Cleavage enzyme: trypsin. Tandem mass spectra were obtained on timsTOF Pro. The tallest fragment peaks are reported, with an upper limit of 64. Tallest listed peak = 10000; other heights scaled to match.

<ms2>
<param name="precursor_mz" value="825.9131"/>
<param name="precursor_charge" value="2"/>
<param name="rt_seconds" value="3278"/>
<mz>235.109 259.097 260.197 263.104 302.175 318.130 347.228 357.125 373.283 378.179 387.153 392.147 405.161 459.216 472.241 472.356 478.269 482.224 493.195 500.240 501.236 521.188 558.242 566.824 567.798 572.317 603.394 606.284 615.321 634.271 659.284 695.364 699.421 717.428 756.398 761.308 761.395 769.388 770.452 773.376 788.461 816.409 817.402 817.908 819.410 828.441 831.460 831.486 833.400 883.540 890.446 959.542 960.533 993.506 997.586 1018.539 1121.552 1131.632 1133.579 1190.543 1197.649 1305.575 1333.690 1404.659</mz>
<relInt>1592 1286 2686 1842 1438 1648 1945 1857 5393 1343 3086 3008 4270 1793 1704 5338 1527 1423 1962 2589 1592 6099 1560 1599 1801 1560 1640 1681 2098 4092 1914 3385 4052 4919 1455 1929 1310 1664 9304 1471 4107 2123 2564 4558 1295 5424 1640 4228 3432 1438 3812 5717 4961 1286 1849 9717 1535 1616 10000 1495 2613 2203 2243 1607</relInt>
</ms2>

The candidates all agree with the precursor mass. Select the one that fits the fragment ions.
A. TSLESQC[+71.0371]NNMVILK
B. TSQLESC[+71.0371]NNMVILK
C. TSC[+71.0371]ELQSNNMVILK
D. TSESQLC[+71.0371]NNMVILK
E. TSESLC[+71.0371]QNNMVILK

E, peptide TSESLC[+71.0371]QNNMVILK. Number of matched b and y ions: 8 for A, 6 for B, 6 for C, 9 for D and 11 for E.

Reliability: very strong
What each peak is:
  260.20 y2+
  373.28 y3+
  472.36 y4+
  603.39 y5+
  717.43 y6+
  831.49 y7+
  959.54 y8+
  1133.58 y9+
  1333.69 y11+
  318.13 b3+
  405.16 b4+
  615.32 y10-NH3++
  387.15 b4-H2O+
  500.24 b5-H2O+
  817.40 precursor-NH3++
  817.91 precursor-NH3++ 13C
Likely co-fragmented peptide: DFEELKAEEVDVTK [z=2] - b2+ 263.10, y3+ 347.23, b3+ 392.15, b4+ 521.19, b5+ 634.27, y7+ 819.41, b7+ 833.40, y8+ 890.45, y9+ 1018.54, y10+ 1131.63, b12+ 1404.66